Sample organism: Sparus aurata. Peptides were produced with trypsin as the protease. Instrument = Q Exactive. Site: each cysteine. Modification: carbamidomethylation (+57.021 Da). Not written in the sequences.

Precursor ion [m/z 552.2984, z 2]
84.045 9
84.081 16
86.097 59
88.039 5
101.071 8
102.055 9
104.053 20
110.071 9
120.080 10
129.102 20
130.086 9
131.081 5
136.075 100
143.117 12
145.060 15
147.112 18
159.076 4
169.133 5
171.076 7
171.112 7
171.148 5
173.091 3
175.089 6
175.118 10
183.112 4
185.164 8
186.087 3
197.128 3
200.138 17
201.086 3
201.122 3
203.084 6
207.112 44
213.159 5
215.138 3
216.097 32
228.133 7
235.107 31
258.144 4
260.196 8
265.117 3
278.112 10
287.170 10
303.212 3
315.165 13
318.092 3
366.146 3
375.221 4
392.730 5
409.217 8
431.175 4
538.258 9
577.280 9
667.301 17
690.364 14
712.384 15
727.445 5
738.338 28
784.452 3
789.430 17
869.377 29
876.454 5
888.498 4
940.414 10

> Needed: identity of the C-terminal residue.
Lysine (K)

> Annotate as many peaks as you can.
84.08 = imm(K-NH3); 86.10 = imm(L/I); 88.04 = imm(D); 129.10 = y1-H2O; 130.09 = y1-NH3; 145.06 = b2; 147.11 = y1; 216.10 = b3; 228.13 = internal GAV; 260.20 = y2; 287.17 = a4; 315.17 = b4; 318.09 = internal SDD; 375.22 = y3; 431.18 = internal LSDD; 577.28 = y5; 690.36 = y6; 789.43 = y7; 888.50 = y8

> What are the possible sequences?
1. SGAVVLSDDLK: 99%
Probable second peptide in the scan: YAMAEEFSR, 2+, precursor 552.24. Ions: 175.12 = y1; 235.11 = b2; 366.15 = b3; 409.22 = y3; 538.26 = y4; 667.30 = y5; 738.34 = y6; 869.38 = y7; 940.41 = y8